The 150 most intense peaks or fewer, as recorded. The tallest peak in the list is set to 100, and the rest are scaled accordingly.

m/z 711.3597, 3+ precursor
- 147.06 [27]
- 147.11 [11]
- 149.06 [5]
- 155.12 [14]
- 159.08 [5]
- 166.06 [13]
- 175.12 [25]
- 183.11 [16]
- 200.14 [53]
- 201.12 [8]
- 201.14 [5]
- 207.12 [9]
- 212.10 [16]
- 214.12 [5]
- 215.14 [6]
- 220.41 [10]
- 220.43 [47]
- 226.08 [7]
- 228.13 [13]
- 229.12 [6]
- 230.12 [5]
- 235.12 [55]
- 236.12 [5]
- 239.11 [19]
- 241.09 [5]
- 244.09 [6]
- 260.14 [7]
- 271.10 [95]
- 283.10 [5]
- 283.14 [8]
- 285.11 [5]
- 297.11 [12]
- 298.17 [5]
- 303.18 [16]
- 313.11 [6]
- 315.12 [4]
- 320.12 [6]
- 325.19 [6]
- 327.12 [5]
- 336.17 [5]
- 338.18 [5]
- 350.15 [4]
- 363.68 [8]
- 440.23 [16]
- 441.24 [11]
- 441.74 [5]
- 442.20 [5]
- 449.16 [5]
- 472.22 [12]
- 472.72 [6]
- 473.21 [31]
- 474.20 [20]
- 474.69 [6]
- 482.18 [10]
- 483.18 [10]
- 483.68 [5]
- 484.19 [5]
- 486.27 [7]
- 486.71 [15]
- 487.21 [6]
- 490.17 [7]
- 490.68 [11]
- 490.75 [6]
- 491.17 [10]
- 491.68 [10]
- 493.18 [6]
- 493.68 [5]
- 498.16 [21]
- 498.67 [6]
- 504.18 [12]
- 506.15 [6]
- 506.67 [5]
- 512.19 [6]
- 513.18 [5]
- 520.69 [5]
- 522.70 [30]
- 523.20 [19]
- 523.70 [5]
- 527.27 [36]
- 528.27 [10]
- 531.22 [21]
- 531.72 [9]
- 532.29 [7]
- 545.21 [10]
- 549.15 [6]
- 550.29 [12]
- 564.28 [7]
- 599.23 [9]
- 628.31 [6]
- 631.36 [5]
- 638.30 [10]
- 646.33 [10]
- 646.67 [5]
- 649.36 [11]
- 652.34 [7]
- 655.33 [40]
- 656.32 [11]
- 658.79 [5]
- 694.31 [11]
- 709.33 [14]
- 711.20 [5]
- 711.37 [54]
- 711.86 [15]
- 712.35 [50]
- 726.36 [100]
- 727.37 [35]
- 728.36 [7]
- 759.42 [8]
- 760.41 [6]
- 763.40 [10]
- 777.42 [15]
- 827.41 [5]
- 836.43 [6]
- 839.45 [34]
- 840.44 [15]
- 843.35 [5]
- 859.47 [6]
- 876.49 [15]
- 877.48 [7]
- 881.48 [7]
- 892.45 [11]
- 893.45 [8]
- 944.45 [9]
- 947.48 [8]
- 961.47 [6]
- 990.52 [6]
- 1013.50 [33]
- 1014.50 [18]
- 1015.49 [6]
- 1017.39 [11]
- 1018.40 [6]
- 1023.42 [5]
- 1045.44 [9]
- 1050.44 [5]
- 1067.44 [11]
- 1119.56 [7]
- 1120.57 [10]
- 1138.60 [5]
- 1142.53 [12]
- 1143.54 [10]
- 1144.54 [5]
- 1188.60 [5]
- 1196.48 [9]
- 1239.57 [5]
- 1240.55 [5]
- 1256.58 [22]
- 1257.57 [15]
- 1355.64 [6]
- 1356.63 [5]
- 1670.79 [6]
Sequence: NLPHTTLVNEC(pam)IAQSHQR (fairly confident, 90%)
Mods: propionamide on C11; Chemical formula: C89H146N30O29S; Error: -0.9 ppm; Intensity explained: 35%; Cleavages seen: 13 of 17; Neutral mass: 2131.057 Da; Stretches of unproven order: N1-L2, H4-L7
Assignments:
- y(1), 175.12
- a(2), 200.14
- a(2) isotope, 201.14
- b(2), 228.13
- y(2), 303.18
- b(3), 325.19
- PHT internal, 336.17
- y(6)^2, 363.68
- y(3), 440.23
- y(4), 527.27
- y(4) isotope, 528.27
- PHTTL internal, 550.29
- y(5)-NH3, 638.30
- b(6)-H2O, 646.33
- PHTTLV internal, 649.36
- y(5), 655.33
- y(5) isotope, 656.32
- y(6)-NH3, 709.33
- y(6), 726.36
- y(6) isotope, 727.37
- b(7)-H2O, 759.42
- b(7), 777.42
- y(14)-NH3^2, 827.41
- y(7), 839.45
- y(7) isotope, 840.44
- b(8)-NH3, 859.47
- b(8), 876.49
- b(8) isotope, 877.48
- y(16)-NH3^2, 944.45
- b(9), 990.52
- y(8), 1013.50
- y(8) isotope, 1014.50
- b(10), 1119.56
- y(9), 1142.53
- y(10)-NH3, 1239.57
- y(10), 1256.58
- y(11), 1355.64

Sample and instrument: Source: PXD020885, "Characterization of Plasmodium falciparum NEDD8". Taxon: Saccharomyces cerevisiae. Recorded for this sample: strain: BY4741; material: anti-HA immunoprecipitate of cell lysate; genotype: rub1 deletion expressing HA-tagged yeast Rub1; treatment: anti-HA immunoprecipitation; medium: YPD; extract: in-gel tryptic digest. Digestion enzyme: trypsin. Spectra were acquired by HCD fragmentation; the instrument was Q Exactive HF.